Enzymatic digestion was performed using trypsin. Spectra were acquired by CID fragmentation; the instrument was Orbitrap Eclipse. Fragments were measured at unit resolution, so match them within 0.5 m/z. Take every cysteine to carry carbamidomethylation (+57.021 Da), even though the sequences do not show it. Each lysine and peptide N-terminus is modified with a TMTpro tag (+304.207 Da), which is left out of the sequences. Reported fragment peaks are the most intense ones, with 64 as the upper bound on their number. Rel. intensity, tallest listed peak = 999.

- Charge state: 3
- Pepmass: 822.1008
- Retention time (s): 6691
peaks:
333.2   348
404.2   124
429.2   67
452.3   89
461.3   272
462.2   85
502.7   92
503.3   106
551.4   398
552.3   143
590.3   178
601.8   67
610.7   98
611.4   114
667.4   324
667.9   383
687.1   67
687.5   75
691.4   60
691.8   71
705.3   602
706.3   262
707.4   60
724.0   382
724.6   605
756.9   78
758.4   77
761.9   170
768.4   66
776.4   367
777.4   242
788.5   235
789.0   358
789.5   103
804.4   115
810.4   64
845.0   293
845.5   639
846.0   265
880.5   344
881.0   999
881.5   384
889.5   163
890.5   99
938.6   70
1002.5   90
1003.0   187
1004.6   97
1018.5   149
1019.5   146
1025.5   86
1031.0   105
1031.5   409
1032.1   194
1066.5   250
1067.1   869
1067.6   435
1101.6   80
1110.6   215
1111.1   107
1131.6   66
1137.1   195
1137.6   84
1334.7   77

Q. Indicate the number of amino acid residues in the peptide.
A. Length: 21 residues.

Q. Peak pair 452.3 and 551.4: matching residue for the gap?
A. Peak-to-peak difference 99.1; matches valine (V), residue mass 99.1.

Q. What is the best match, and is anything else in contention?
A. FVPGEAVTDLLELADEGASAR
Confidence: 99%

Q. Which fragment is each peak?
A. 333.2 -> y3; 404.2 -> y4; 452.3 -> b1; 461.3 -> y5; 462.2 -> y5 isotope; 551.4 -> b2; 552.3 -> b2 isotope; 590.3 -> y6; 667.4 -> b10++; 687.5 -> b4-H2O; 705.3 -> y7; 706.3 -> y7 isotope; 724.0 -> b11++; 758.4 -> y8-H2O; 776.4 -> y8; 788.5 -> b12++; 845.5 -> b13++; 880.5 -> y17++ or b14++; 889.5 -> y9; 890.5 -> y9 isotope; 1003.0 -> b16++; 1004.6 -> b7; 1018.5 -> y10; 1031.0 -> b17++; 1066.5 -> b18++; 1131.6 -> y11

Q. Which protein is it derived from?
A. Regulatory protein (KY5_7601, A0A291QLP7), residues 134 to 154.

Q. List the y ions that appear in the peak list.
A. y3, y4, y5, y6, y7, y8, y9, y10 and y11.

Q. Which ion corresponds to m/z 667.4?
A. Ion: b10++. m/z: 667.4. Corresponds to the first 10 residues (FVPGEAVTDL), charge 2+.